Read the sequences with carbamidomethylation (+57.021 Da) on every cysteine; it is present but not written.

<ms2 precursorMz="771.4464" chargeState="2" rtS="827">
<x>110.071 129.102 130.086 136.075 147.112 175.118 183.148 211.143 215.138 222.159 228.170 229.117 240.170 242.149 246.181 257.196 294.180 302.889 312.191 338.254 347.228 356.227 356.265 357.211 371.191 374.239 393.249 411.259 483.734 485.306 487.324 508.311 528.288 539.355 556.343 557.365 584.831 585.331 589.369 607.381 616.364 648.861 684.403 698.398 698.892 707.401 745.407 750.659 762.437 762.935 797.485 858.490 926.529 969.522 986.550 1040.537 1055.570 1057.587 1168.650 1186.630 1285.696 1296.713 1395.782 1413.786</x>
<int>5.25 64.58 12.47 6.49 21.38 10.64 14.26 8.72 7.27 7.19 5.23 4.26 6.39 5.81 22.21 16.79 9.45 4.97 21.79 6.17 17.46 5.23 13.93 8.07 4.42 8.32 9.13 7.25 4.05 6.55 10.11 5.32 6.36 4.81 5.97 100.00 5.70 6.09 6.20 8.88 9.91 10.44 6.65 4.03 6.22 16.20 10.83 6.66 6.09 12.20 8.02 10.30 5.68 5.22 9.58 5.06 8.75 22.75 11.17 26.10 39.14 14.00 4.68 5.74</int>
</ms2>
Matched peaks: y1 at 147.112; y2 at 246.181; y3 at 374.239; y4 at 487.324; y5 at 616.364; y6 at 745.407; y7 at 858.490; y8 at 986.550; y9 at 1057.587; y10 at 1186.630; y11 at 1285.696; y12 at 1413.786; y12++ at 707.401; b2 at 257.196; b3 at 356.265; b4 at 485.306; b5 at 556.343; b6 at 684.403; b7 at 797.485; b8 at 926.529; b9 at 1055.570; b9++ at 528.288; b10 at 1168.650; b10++ at 584.831; b11 at 1296.713; b11++ at 648.861; b12 at 1395.782; b12++ at 698.398; y1-H2O at 129.102; y1-NH3 at 130.086; y2-H2O at 228.170; y3-H2O at 356.227; y3-NH3 at 357.211; y8-NH3 at 969.522; y12-NH3++ at 698.892; b2-NH3 at 240.170; b3-H2O at 338.254; parent-H2O++ at 762.437; parent-NH3++ at 762.935; int VE at 229.117; int QL at 242.149; int QLQ[Deamidated] at 371.191; b10++ 13C at 585.331
Best hit: KKVEAQLQ[Deamidated]ELQVK
Certainty: 0.99
Runners-up: -
Modifications: deamidation on Q8 | Elemental formula: C68H120N18O22 | Calculated monoisotopic mass: 1540.8825 Da | Mass error: -2.7 ppm | Bond coverage: 12 of 12 | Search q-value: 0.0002 | Protein's organism: Mus musculus | Order not fixed by the main ion series: none

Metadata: The origin of the sample is Mus musculus. For digestion, trypsin was used. The mass spectrometer used was Q Exactive, with HCD as the fragmentation method.